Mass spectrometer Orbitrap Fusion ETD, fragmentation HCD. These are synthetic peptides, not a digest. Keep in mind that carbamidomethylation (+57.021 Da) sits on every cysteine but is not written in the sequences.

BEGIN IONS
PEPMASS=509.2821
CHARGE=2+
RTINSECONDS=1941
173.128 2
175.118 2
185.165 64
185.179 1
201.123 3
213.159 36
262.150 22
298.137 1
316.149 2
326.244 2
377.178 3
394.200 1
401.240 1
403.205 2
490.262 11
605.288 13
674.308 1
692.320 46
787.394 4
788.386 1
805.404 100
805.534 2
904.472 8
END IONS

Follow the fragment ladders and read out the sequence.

The uncharged mass of the precursor at m/z 509.2821 (2+) is 1016.550 Da.

We read the y series from the C-terminus, starting from water plus a proton (19.018):
y1 175.118: +156.100 = R
y2 262.150: +87.032 = S
y3 377.178: +115.028 = D
y4 490.262: +113.084 = L/I
y5 605.288: +115.026 = D
y6 692.320: +87.032 = S
y7 805.404: +113.084 = L/I
y8 904.472: +99.068 = V
The gap from the last y ion to the whole peptide (MH+) is 113.08, which corresponds to L/I

Stepping through the b ions from the N-terminus, beginning from a proton (1.007):
b2 213.159: +212.152 = perhaps L/I + V (order unknown)
b3 326.244: +113.085 = L/I

The sequence assigned to this spectrum is LVLSDIDSR, and its computed mass is 1016.550 Da. The steps do not tell L from I, so the letters chosen there are not shown by the ladders.

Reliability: 99%
Matched peaks:
m/z 175.118: y(1) +R
m/z 262.150: y(2) +S
m/z 377.178: y(3) +D
m/z 490.262: y(4) +I
m/z 605.288: y(5) +D
m/z 692.320: y(6) +S
m/z 805.404: y(7) +L
m/z 403.205: y(7) 2+
m/z 904.472: y(8) +V
m/z 213.159: b(2) +LV
m/z 326.244: b(3) +L
m/z 674.308: y(6)-H2O
m/z 787.394: y(7)-H2O
m/z 394.200: y(7)-H2O 2+
m/z 185.165: a(2)
m/z 173.128: internal LS-CO
m/z 201.123: internal LS
m/z 298.137: internal LSD-H2O
m/z 316.149: internal LSD
m/z 788.386: y(7)-H2O isotope